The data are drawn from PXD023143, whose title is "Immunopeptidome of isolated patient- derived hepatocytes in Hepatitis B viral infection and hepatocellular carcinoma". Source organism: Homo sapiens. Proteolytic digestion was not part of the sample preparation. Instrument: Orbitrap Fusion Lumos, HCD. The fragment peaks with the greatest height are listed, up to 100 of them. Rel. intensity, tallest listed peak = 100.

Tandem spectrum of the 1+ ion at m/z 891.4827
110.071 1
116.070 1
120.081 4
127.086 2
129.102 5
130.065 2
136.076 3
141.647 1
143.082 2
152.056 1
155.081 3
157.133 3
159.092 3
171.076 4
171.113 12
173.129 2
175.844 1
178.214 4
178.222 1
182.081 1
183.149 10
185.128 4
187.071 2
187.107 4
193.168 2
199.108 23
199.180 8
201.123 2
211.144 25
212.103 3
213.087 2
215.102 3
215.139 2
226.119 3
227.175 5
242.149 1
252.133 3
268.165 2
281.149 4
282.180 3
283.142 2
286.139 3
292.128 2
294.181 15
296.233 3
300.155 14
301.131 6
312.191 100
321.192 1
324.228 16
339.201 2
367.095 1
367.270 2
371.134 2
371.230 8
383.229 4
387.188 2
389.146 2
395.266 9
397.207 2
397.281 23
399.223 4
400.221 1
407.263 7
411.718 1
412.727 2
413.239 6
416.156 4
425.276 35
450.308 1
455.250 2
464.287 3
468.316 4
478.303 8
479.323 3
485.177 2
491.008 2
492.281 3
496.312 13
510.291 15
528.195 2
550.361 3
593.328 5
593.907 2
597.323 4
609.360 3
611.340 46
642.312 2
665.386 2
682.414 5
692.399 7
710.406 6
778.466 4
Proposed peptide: TPLIADVY (99%)
Mods: none
Theoretical neutral mass: 890.4749 Da
Share of listed intensity explained: 74%
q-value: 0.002
From protein: N-acylethanolamine-hydrolyzing acid amidase (NAAA, Q02083)
Species: Homo sapiens
Precursor neutral mass: 890.475 Da
Explained peaks: imm Y (136.076), int(IA-CO) (157.133), a2 (171.113), y1 (182.081), int(PL-CO) (183.149), int(IA) (185.128), int(AD) (187.071), int(DV-CO) (187.107), b2 (199.108), int(LI-CO) (199.180), int(PL) (211.144), int(DV) (215.102), int(LI) (227.175), y2 (281.149), int(ADV) (286.139), int(IAD) (300.155), b3 (312.191), int(PLI) (324.228), int(PLIA) (395.266), a4 (397.281), int(IADV) (399.223), b4-H2O (407.263), int(LIAD) (413.239), b4 (425.276), a5 (468.316), b5-H2O (478.303), b5 (496.312), int(PLIAD) (510.291), b6-H2O (593.328), int(PLIADV) (609.360), b6 (611.340), a7 (682.414), b7-H2O (692.399), b7 (710.406)